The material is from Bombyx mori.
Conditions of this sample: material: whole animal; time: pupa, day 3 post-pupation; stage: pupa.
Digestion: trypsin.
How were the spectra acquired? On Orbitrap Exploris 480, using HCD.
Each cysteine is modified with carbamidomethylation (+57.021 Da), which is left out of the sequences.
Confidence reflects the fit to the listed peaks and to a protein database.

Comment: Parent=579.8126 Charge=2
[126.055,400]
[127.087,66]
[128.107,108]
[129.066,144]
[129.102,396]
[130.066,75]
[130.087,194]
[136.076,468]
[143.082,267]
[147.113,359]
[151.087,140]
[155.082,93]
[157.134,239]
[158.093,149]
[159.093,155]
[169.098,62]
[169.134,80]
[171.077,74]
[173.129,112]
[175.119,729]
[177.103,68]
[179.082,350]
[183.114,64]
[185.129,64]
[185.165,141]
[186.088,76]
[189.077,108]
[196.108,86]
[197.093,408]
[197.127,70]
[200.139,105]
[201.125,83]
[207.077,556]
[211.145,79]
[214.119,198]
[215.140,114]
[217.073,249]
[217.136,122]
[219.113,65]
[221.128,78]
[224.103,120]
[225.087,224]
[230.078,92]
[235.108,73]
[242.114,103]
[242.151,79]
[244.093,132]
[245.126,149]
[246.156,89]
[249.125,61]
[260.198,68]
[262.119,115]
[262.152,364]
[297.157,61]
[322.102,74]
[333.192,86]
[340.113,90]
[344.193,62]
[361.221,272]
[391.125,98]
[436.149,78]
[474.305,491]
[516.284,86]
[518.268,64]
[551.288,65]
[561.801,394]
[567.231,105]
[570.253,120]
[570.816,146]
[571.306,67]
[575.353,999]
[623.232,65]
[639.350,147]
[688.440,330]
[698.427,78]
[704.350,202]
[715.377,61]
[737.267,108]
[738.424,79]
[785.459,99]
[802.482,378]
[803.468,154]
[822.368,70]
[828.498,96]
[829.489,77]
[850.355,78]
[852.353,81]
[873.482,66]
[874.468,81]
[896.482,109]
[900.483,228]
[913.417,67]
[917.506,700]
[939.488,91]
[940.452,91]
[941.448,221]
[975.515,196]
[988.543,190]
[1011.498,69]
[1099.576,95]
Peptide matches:
#1 (+42.01)-QADNLTLVSR (0.85)
#2 other (0.15)
Modifications: acetylation on the N-terminus
Share of listed intensity explained: 37%
Cleavages seen: 9 of 9
Measured neutral mass: 1157.611 Da
Residues the ladder does not order: none
What each peak is: 143.082 = a1, 158.093 = y1-NH3, 171.077 = b1, 175.119 = y1, 214.119 = a2, 224.103 = b2-H2O, 225.087 = b2-NH3, 242.114 = b2, 245.126 = y2-NH3, 262.152 = y2, 340.113 = b3-NH3, 344.193 = y3-NH3, 361.221 = y3, 474.305 = y4, 575.353 = y5, 688.440 = y6, 785.459 = y7-NH3, 802.482 = y7, 900.483 = y8-NH3, 917.506 = y8, 988.543 = y9